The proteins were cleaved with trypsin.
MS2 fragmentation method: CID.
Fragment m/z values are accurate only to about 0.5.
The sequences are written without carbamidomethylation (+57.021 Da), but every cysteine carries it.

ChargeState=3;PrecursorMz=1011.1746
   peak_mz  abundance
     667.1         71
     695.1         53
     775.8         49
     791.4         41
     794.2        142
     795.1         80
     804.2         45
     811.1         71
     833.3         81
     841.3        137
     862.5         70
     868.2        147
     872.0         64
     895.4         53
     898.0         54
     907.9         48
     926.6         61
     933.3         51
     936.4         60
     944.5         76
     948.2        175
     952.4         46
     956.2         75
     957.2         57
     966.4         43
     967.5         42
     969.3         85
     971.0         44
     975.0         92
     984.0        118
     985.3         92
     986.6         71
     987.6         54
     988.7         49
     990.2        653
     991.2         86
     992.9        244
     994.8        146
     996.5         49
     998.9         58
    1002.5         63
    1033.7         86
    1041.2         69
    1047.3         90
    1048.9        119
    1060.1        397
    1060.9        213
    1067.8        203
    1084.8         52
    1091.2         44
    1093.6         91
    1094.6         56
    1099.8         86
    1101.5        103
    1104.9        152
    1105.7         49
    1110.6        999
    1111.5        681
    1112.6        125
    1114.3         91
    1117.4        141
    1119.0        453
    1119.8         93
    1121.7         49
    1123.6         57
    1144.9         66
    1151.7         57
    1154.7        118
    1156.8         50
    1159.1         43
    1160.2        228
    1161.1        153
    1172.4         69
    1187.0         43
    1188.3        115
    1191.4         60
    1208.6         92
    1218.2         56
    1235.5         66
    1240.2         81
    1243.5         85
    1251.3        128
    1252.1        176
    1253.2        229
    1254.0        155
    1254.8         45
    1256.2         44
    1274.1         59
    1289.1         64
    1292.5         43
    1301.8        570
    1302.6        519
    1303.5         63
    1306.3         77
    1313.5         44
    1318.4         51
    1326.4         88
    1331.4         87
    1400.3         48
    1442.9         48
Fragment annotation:
* 1048.9 = y18(2+)
* 1117.4 = y19(2+) +H
* 936.4 = b8
* 1033.7 = b9 +P
* 1160.2 = b20(2+)
* 1208.6 = b21(2+) +P
* 1252.1 = b22(2+) +S
Possible identities: {"RVQLSQSHPIYISPHNNEAM[Oxidation]PSPREK": "45%", "something else": "55%"}
Neutral mass: 3030.502 Da